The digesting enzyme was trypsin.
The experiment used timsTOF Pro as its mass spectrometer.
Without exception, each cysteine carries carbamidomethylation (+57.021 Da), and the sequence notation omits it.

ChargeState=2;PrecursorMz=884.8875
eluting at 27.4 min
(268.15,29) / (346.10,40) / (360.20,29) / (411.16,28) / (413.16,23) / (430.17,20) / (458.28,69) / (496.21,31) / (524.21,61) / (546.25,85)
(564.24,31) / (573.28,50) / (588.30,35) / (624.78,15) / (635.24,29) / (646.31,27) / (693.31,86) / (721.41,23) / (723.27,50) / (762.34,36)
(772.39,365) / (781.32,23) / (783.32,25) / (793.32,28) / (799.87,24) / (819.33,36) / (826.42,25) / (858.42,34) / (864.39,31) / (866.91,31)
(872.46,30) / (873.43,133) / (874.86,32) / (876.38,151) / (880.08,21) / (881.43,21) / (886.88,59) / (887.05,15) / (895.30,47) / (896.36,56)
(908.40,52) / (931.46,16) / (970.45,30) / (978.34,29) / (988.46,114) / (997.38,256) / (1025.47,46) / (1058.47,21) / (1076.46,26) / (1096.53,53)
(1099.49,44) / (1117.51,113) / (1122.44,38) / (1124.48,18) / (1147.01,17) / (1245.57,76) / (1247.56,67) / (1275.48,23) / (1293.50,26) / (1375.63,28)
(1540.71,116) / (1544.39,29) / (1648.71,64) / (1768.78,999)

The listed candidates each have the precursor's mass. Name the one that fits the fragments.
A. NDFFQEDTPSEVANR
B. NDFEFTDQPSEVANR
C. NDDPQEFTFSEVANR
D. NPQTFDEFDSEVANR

Pick A, NDFFQEDTPSEVANR. Count of matched b and y ions: 10 for A, 4 for B, 2 for C and 2 for D.

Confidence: confident
Ions assigned:
1768.78: precursor
772.39: y7
997.38: b8
876.38: precursor-NH3^2+
873.43: y8
988.46: y9
1117.51: y10
1245.57: y11
524.21: b4
1099.49: y10-H2O
588.30: y5
970.45: y9-H2O
360.20: y3
635.24: b5-NH3
1375.63: y12-NH3
1293.50: b11-NH3
781.32: b6